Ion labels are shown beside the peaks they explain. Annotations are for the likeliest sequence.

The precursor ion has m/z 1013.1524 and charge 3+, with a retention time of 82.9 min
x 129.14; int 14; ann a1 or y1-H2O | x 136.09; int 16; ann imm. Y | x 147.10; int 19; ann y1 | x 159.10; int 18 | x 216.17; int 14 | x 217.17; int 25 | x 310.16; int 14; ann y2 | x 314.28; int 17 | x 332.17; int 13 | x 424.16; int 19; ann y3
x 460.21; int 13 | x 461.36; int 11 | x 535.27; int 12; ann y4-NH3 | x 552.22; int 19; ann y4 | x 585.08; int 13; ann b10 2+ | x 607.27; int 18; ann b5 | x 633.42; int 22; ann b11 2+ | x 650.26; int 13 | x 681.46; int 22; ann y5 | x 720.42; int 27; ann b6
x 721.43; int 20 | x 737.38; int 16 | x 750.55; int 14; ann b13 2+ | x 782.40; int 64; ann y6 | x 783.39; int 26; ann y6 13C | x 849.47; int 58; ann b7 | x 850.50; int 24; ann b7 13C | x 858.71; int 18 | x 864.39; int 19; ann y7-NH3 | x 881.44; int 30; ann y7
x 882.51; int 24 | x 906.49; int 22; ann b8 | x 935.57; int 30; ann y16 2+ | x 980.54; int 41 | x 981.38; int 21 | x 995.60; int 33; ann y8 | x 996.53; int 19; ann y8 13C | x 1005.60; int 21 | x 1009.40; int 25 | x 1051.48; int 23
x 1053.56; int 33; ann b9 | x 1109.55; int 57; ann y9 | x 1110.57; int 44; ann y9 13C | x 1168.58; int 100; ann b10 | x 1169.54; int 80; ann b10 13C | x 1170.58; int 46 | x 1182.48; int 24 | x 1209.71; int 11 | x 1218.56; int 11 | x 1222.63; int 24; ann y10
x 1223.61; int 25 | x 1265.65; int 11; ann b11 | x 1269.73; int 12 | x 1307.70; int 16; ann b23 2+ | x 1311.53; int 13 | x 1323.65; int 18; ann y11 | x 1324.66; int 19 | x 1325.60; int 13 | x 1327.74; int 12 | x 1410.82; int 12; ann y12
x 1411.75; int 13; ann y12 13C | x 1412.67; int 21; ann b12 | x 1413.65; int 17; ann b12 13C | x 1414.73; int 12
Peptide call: RVGMYLEGFDPFSQSTLNNVTEQNYK
Match confidence: confident, 99%
Calculated monoisotopic mass: 3036.4287 Da
Explained intensity: 65%
Protein: Rho GTPase-activating protein 7 (Dlc1, Q9R0Z9)
Protein positions: 336-361
Species: Mus musculus

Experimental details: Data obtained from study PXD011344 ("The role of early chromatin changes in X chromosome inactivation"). Material from Mus musculus was analysed. Conditions of this sample: strain: TX1072 female embryonic stem cell line or derived clone; material: embryonic stem cell nuclear extract; extract: anti-FLAG immunoprecipitation, on-bead digest. Digestion: trypsin. MS2 spectra: HCD, acquired on Orbitrap Fusion. Low-resolution MS/MS; allow 0.5 m/z on fragment masses.